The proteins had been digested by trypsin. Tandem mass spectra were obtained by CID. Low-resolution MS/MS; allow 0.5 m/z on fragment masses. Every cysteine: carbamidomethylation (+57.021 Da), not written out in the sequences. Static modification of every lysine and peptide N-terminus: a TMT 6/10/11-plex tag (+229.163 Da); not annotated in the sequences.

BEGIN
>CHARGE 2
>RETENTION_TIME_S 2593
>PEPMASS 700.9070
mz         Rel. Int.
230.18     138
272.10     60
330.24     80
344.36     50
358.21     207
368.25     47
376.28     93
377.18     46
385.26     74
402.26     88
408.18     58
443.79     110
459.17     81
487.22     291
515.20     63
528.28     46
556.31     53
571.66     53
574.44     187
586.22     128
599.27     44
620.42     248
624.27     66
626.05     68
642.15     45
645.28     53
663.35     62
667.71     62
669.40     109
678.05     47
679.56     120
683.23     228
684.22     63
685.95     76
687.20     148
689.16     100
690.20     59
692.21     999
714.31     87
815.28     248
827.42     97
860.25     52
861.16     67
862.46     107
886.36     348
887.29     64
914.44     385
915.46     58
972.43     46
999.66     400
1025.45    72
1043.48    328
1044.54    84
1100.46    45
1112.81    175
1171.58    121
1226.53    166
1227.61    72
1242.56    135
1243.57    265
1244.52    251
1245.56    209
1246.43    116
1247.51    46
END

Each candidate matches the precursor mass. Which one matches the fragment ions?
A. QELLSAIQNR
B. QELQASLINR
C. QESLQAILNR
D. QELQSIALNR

(C)
The b and y ion matches total 7 for A, 10 for B, 16 for C and 10 for D.

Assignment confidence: high
Peak labels:
- y2-NH3, 272.10
- a1, 330.24
- b1, 358.21
- y3-NH3, 385.26
- y3, 402.26
- a2, 459.17
- b2, 487.22
- y4, 515.20
- b3-H2O, 556.31
- b3, 574.44
- y5, 586.22
- b4-H2O, 669.40
- b4, 687.20
- prec-H2O++, 692.21
- y6, 714.31
- b5, 815.28
- y7, 827.42
- b6, 886.36
- b6 isotope, 887.29
- y8, 914.44
- y8 isotope, 915.46
- b7, 999.66
- y9-H2O, 1025.45
- y9, 1043.48
- y9 isotope, 1044.54
- b8, 1112.81
- b9, 1226.53
- b9 isotope, 1227.61